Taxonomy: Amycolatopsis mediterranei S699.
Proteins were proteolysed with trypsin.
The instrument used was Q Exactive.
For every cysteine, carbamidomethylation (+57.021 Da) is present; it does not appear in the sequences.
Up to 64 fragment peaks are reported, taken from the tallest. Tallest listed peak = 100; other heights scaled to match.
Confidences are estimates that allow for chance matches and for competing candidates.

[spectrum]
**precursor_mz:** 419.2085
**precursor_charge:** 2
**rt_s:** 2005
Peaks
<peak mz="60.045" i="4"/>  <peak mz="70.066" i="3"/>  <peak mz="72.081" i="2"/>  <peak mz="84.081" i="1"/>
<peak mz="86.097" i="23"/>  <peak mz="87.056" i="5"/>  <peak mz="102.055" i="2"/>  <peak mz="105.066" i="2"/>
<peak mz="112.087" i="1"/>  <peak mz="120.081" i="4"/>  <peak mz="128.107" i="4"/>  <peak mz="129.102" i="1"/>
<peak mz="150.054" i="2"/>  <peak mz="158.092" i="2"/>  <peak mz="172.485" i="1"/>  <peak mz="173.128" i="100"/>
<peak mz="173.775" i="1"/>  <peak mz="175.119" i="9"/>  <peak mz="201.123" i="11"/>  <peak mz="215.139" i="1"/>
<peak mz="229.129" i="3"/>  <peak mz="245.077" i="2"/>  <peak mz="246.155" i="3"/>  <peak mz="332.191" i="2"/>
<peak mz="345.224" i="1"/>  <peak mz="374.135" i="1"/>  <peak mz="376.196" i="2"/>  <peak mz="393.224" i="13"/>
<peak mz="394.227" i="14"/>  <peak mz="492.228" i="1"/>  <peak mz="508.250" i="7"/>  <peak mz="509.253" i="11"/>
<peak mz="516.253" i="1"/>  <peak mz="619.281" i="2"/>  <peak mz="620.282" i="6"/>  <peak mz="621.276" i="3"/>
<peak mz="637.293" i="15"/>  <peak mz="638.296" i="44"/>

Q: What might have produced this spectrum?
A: SIEDFAR (99%)

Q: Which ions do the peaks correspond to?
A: [(60.05, "a1"), (86.10, "imm. L/I"), (102.06, "imm. E"), (112.09, "imm. R-NH3"), (120.08, "imm. F"), (158.09, "y1-NH3"), (173.13, "a2"), (175.12, "y1"), (201.12, "b2"), (229.13, "y2-NH3"), (245.08, "ED internal"), (246.16, "y2"), (376.20, "y3-NH3"), (393.22, "y3"), (508.25, "y4"), (619.28, "y5-H2O"), (637.29, "y5")]

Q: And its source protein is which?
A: Isocitrate dehydrogenase [NADP] (RAM_04255, A0A9R0U699), residues 188 to 194.

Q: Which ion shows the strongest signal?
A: The ion at m/z 173.128 is a2, corresponding to the first 2 residues (SI), charge 1+, minus CO.